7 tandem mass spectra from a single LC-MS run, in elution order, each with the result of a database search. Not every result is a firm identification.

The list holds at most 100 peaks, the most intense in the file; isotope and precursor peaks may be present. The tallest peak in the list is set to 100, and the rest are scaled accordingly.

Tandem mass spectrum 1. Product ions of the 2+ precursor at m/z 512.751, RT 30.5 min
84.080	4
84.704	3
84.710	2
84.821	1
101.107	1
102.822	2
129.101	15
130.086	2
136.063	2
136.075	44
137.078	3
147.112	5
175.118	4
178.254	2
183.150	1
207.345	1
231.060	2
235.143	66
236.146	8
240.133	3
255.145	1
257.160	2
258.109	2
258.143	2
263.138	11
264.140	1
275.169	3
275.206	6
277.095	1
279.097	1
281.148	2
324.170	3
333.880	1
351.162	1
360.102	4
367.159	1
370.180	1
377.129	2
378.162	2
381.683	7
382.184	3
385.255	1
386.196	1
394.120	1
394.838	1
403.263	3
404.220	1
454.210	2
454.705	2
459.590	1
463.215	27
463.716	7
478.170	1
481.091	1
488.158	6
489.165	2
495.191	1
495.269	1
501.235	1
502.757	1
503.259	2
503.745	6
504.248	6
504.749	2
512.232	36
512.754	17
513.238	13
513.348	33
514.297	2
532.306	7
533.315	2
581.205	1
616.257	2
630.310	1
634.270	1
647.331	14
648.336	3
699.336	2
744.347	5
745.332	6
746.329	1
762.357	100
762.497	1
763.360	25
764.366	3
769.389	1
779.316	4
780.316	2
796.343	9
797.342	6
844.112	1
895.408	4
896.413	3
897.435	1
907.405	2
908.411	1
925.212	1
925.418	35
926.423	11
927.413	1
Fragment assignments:
y(1): 147.112
y(2): 275.206
y(3): 403.263
y(4): 532.306
y(5): 647.331
y(5)(2+): 324.170
y(6): 762.357
y(6)(2+): 381.683
y(7): 925.418
y(7)(2+): 463.215
b(2): 263.138
b(3): 378.162
y(1)-H2O: 129.101
y(1)-NH3: 130.086
y(3)-H2O: 385.255
y(4)-H2O: 514.297
y(4)-NH3(2+): 258.143
y(5)-NH3: 630.310
y(6)-H2O: 744.347
y(6)-NH3: 745.332
y(7)-H2O: 907.405
y(7)-H2O(2+): 454.210
y(7)-NH3(2+): 454.705
a(2): 235.143
p-H2O(2+): 503.745
internal-N[+0.9840]D: 231.060
internal-QK: 257.160
internal-EQ: 258.109
internal-YN[+0.9840]: 279.097
internal-N[+0.9840]DE: 360.102
internal-YN[+0.9840]D: 394.120
internal-N[+0.9840]DEQ: 488.158
Imm-K-NH3: 84.080
Imm-K: 101.107
Imm-Y: 136.075
Imm-Y iso1: 137.078
a(2) iso1: 236.146
b(2) iso1: 264.140
y(6)(2+) iso1: 382.184
y(7)(2+) iso1: 463.716
internal-N[+0.9840]DEQ iso1: 489.165
p-H2O(2+) iso1: 504.248
p-H2O(2+) iso2: 504.749
y(5) iso1: 648.336
y(6)-NH3 iso1: 746.329
y(6) iso1: 763.360
y(6) iso2: 764.366
y(7)-H2O iso1: 908.411
y(7) iso1: 926.423
Likeliest peptide: VYN[+0.9840]DEQKK 99%
Mods: deamidation on N3
Formula: C44H69N11O17

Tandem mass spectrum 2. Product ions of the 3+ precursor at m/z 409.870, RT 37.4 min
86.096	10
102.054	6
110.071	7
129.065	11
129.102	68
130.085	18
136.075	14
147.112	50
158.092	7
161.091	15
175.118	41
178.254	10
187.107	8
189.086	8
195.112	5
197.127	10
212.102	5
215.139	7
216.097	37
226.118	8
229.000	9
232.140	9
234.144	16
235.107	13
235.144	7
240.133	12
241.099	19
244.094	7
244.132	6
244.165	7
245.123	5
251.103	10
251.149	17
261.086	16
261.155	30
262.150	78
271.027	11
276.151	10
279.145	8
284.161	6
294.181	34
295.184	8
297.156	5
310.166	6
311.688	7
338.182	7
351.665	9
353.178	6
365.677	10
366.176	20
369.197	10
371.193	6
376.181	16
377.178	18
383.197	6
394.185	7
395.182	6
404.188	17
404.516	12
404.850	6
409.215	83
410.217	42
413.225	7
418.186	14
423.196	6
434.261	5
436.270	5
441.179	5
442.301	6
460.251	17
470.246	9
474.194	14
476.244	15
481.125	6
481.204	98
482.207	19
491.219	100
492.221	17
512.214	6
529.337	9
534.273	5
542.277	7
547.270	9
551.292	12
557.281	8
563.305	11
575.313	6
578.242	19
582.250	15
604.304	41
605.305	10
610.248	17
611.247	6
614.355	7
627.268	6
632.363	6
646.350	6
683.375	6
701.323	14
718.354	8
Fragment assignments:
y(1): 147.112
y(2): 261.155
y(3): 376.181
y(4): 491.219
y(5): 578.242
b(4): 436.270
b(5): 551.292
b(5)(2+): 276.151
b(7)(2+): 369.197
y(1)-H2O: 129.102
y(1)-NH3: 130.085
y(2)-NH3: 244.132
b(5)-NH3: 534.273
b(6)-H2O: 632.363
p-NH3(3+): 404.188
internal-HGID: 423.196
Imm-L/I: 86.096
Imm-H: 110.071
y(4) iso1: 492.221
Likeliest peptide: KHGIDVSDN[+0.9840]NK 90% or KHGIDVSDNN[+0.9840]K 5%
Localization is not certain.
Mods: deamidation on N9
Formula: C50H82N16O20

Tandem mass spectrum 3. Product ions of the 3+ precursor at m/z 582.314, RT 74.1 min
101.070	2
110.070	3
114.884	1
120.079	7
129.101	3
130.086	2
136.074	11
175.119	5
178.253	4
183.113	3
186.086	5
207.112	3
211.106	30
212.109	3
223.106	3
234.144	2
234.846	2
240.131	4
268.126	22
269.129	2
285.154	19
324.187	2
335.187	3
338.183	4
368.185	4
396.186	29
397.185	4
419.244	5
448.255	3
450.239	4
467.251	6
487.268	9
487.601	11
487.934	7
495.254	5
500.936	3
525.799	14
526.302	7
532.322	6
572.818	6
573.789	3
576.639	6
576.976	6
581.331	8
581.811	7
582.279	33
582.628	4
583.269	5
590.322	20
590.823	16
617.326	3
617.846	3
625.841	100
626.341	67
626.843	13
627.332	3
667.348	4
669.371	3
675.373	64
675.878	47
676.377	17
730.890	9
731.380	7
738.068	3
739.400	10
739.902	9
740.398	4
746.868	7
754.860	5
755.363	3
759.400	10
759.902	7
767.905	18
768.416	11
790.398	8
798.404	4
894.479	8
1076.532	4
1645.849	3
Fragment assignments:
y(1): 175.119
y(3): 419.244
y(4): 532.322
y(5): 669.371
y(7): 894.479
y(8)(2+): 525.799
y(9)(2+): 590.322
y(10)(2+): 625.841
y(11)(2+): 675.373
y(12)(2+): 739.400
y(13)(2+): 767.905
b(2): 211.106
b(3): 268.126
b(4): 396.186
b(5): 495.254
b(10): 1076.532
y(10)-NH3(2+): 617.326
y(12)-NH3(2+): 730.890
y(13)-NH3(2+): 759.400
a(2): 183.113
a(3): 240.131
p-NH3(3+): 576.639
internal-GQ: 186.086
internal-GQV: 285.154
Imm-Q: 101.070
Imm-H: 110.070
b(2) iso1: 212.109
b(3) iso1: 269.129
b(4) iso1: 397.185
y(8)(2+) iso1: 526.302
p-NH3(3+) iso1: 576.976
y(9)(2+) iso1: 590.823
y(10)(2+) iso1: 626.341
y(10)(2+) iso2: 626.843
y(11)(2+) iso1: 675.878
y(11)(2+) iso2: 676.377
y(12)(2+) iso1: 739.902
y(12)(2+) iso2: 740.398
y(13)-NH3(2+) iso1: 759.902
Likeliest peptide: IN[-17.0265]GQVAERPQHLIMR 70% or other 30%

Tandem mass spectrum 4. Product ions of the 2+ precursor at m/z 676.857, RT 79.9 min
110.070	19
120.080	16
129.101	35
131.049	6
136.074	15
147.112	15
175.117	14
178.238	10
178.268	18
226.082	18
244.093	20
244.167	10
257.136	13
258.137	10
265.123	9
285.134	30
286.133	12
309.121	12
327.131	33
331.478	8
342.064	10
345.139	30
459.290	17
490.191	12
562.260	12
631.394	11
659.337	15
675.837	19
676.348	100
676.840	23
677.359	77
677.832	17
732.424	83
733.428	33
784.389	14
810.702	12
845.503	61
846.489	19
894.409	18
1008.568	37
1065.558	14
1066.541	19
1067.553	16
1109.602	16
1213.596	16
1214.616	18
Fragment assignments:
y(1): 147.112
y(5): 459.290
y(8): 732.424
y(9): 845.503
y(10): 1008.568
y(11): 1109.602
b(2): 244.093
b(3): 345.139
b(8): 894.409
y(1)-H2O: 129.101
b(2)-H2O: 226.082
b(3)-H2O: 327.131
b(4)-H2O: 490.191
Imm-Y: 136.074
y(8) iso1: 733.428
Likeliest peptide: [+42.0106]-SNTYITTAGAALK 90%
Mods: acetylation on the N-terminus
Formula: C59H97N15O21

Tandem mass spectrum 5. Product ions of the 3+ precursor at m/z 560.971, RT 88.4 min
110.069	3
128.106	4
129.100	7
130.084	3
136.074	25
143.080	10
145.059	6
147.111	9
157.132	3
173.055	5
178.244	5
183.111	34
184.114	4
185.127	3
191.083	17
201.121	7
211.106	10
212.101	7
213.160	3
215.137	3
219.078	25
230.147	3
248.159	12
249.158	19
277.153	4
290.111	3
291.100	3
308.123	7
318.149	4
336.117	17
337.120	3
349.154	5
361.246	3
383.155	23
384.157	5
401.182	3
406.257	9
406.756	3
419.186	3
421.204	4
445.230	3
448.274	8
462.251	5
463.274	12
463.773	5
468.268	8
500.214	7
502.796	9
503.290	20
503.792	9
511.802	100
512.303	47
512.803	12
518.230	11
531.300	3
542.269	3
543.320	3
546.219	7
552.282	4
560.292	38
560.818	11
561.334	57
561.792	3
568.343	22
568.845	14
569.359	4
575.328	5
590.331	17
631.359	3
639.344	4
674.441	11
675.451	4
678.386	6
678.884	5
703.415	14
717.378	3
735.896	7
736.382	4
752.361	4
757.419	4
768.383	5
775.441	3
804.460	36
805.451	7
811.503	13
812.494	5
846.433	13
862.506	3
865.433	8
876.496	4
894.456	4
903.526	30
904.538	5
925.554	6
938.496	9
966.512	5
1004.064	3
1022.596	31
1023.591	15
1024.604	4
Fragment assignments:
y(1): 147.111
y(2): 248.159
y(3): 361.246
y(4): 448.274
y(6): 674.441
y(7): 811.503
y(7)(2+): 406.257
y(8): 925.554
y(8)(2+): 463.274
y(9): 1022.596
y(9)(2+): 511.802
y(10)(2+): 568.343
y(12)(2+): 678.386
b(4): 383.155
b(5): 546.219
b(13)(2+): 717.378
y(1)-H2O: 129.100
y(1)-NH3: 130.084
y(2)-H2O: 230.147
y(9)-H2O(2+): 502.796
y(9)-NH3(2+): 503.290
b(2)-H2O: 211.106
b(3)-H2O: 308.123
a(2): 201.121
internal-PN: 212.101
internal-LT: 215.137
internal-YI-CO: 249.158
internal-YI: 277.153
internal-PNHLI: 575.328
Imm-H: 110.069
Imm-Y: 136.074
b(4) iso1: 384.157
y(7)(2+) iso1: 406.756
y(8)(2+) iso1: 463.773
y(9)-NH3(2+) iso1: 503.792
y(9)(2+) iso1: 512.303
y(9)(2+) iso2: 512.803
y(10)(2+) iso1: 568.845
y(12)(2+) iso1: 678.884
y(9) iso1: 1023.591
Likeliest peptide: EVN[-17.0265]GYIPNHLISLTK 75% or other 25%

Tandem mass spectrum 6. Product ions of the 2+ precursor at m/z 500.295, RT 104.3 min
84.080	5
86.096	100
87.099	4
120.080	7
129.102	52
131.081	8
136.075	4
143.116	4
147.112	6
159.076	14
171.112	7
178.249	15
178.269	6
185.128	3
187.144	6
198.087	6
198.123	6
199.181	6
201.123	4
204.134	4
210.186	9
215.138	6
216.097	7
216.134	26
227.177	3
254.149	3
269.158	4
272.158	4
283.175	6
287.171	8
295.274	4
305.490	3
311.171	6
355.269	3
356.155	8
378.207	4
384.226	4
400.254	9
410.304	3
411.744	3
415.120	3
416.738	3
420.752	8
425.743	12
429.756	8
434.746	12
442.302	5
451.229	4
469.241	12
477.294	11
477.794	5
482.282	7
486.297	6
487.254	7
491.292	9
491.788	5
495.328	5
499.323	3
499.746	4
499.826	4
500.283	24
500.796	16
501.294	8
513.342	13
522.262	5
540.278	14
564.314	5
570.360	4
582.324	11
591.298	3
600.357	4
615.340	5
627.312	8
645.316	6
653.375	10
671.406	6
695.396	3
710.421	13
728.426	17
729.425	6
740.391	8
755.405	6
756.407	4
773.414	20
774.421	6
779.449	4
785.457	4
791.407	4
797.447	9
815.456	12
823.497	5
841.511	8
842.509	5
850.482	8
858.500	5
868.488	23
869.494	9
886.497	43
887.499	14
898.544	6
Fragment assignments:
y(5): 487.254
y(7): 645.316
y(8): 773.414
y(9): 886.497
b(2): 227.177
b(3): 355.269
b(4): 442.302
b(5): 513.342
b(9): 868.488
b(9)(2+): 434.746
y(5)-H2O: 469.241
y(6)-H2O: 540.278
y(7)-H2O: 627.312
y(8)-H2O: 755.405
y(8)-H2O(2+): 378.207
b(5)-H2O: 495.328
b(9)-H2O: 850.482
b(9)-H2O(2+): 425.743
a(2): 199.181
p-H2O(2+): 491.292
internal-KSA: 287.171
internal-SPGN: 356.155
internal-IKSA: 400.254
Imm-K-NH3: 84.080
Imm-L/I: 86.096
Imm-L/I iso1: 87.099
y(8)-H2O iso1: 756.407
y(8) iso1: 774.421
b(9) iso1: 869.494
y(9) iso1: 887.499
Likeliest peptide: LIKSASPGNI 98%
Mods: none
Formula: C44H78N12O14
Cleavage: one end was not made by the enzyme

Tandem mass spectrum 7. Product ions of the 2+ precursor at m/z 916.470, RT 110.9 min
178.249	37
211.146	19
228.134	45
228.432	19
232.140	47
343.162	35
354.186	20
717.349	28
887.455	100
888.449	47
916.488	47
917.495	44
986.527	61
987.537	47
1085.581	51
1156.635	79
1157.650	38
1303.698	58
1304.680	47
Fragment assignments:
y(2): 232.140
y(6): 717.349
y(8): 887.455
y(9): 986.527
y(10): 1085.581
y(11): 1156.635
y(12): 1303.698
b(2): 228.134
b(3): 343.162
y(9) iso1: 987.537
Likeliest peptide: NLDWFAVVGILQEN[+0.9840]GR 99%
Mods: deamidation on N14
Formula: C83H126N22O25

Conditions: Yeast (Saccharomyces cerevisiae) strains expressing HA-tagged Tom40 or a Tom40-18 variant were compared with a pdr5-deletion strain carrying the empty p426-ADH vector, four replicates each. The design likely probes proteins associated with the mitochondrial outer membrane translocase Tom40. Experimental condition: organism: Saccharomyces cerevisiae. Proteins were cut into peptides with trypsin. Acquired with HCD fragmentation.